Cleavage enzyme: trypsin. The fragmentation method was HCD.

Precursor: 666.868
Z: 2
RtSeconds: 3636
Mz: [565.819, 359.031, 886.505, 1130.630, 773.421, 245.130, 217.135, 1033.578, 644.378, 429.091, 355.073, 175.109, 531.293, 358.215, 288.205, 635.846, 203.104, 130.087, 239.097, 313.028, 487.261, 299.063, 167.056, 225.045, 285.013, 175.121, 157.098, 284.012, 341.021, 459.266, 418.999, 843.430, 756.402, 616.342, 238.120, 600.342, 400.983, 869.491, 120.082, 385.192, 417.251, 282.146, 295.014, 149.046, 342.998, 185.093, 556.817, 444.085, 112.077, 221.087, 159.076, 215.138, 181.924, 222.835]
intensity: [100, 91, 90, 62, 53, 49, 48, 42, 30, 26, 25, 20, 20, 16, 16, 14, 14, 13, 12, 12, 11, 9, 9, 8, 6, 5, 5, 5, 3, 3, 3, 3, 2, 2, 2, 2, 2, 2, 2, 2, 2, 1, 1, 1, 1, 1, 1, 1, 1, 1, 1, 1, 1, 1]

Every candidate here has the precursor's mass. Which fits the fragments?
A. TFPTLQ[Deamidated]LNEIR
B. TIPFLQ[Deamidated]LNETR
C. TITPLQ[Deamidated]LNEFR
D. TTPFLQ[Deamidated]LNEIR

(D)
Matching b and y ions: 8 for A, 4 for B, 3 for C and 12 for D.

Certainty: 0.99
What each peak is: 120.082 [immonium F]; 175.109 [a2]; 175.121 [y1]; 185.093 [b2-H2O]; 203.104 [b2]; 217.135 [internal PF-CO]; 245.130 [internal PF]; 282.146 [b3-H2O]; 288.205 [y2]; 358.215 [internal PFL]; 417.251 [y3]; 459.266 [internal TPFL]; 487.261 [internal PFLQ[Deamidated]]; 531.293 [y4]; 556.817 [y9-H2O++]; 565.819 [y9++]; 600.342 [internal PFLQ[Deamidated]L]; 616.342 [y10++]; 644.378 [y5]; 756.402 [y6-NH3]; 773.421 [y6]; 886.505 [y7]; 1033.578 [y8]; 1130.630 [y9]